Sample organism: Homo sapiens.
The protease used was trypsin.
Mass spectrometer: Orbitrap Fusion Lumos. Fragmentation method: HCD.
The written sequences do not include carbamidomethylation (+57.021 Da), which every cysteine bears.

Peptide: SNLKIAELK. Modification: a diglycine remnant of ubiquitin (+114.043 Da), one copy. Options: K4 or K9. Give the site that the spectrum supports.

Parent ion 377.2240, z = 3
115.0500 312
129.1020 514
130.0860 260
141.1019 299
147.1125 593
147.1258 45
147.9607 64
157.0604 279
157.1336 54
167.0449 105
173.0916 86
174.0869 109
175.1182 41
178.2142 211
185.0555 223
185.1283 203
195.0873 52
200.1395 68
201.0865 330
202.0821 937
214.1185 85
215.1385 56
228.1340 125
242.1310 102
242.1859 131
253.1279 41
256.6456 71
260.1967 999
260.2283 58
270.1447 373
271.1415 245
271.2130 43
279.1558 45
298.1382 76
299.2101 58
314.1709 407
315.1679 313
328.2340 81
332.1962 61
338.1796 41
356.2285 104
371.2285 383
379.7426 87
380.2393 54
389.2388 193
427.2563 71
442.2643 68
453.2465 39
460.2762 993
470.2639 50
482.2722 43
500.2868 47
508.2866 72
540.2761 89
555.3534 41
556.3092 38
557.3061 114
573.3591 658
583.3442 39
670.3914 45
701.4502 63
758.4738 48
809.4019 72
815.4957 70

site: K4 | peptide: SNLK[GG]IAELK. The assignment to K4 agrees with y2 at 260.1967, y4 at 460.2762 and y5 at 573.3591, while the assignment to K9 does not.

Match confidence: 99%
Assigned peaks: y2 at 260.1967, y4 at 460.2762, b2 at 202.0821, y5 at 573.3591, y1 at 147.1125, y1-18 at 129.1020, internal IAE at 314.1709, y3-18 at 371.2285, internal AE at 201.0865, b3 at 315.1679, y1-17 at 130.0860, b2-17 at 185.0555, internal IA at 185.1283, y3 at 389.2388, y2-18 at 242.1859, internal NL at 228.1340, b4 at 557.3061, a2 at 174.0869, internal LK[GG] at 356.2285, b4-17 at 540.2761, internal AE-28 at 173.0916, internal LK[GG]-28 at 328.2340, b3-17 at 298.1382, internal IAEL at 427.2563, y6 at 815.4957, internal NL-28 at 200.1395, y4-18 at 442.2643, internal IA-28 at 157.1336, b5 at 670.3914, b4(2+) at 279.1558, y5-18 at 555.3534, internal K[GG]IAE at 556.3092